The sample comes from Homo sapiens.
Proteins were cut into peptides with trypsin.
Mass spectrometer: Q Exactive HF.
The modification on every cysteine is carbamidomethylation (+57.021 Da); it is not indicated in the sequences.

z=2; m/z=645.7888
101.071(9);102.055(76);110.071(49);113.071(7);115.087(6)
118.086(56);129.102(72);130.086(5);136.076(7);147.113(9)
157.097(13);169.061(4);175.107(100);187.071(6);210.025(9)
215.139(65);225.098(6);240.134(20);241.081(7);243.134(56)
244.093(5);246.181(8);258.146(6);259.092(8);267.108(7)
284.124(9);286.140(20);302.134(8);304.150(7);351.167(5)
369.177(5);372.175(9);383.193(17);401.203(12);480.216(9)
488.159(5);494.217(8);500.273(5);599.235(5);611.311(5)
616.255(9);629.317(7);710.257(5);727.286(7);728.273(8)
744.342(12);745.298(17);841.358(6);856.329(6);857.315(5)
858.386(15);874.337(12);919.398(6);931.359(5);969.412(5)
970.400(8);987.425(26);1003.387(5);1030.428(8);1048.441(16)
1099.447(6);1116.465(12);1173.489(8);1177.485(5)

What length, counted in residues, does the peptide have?
11 residues long.

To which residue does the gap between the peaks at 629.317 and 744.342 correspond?
A residue mass of 115.027, that of aspartate (D), matches the observed gap of 115.025.

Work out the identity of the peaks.
y1 (118.09) | y2 (175.11) | y3 (304.15) | y8 (919.40) | y9 (1048.44) | y10 (1177.49) | b2 (243.13) | b3 (372.18) | b4 (500.27) | b5 (629.32) | b6 (744.34) | b7 (858.39) | b8 (987.43) | b8 2+ (494.22) | b9 (1116.47) | b10 (1173.49) | y2-H2O (157.10) | y3-H2O (286.14) | y9-H2O (1030.43) | b7-NH3 (841.36) | b8-H2O (969.41) | b8-NH3 (970.40) | b9-NH3 (1099.45) | a2 (215.14) | internal EG-H2O (169.06) | internal EG (187.07) | internal EK-H2O (240.13) | internal EE-H2O (241.08) | internal NE (244.09) | internal EK (258.15) | internal EE (259.09) | internal EDNE (488.16) | immonium E (102.06)

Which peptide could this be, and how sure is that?
1) LEEKEDNEEGV (confidence 0.99)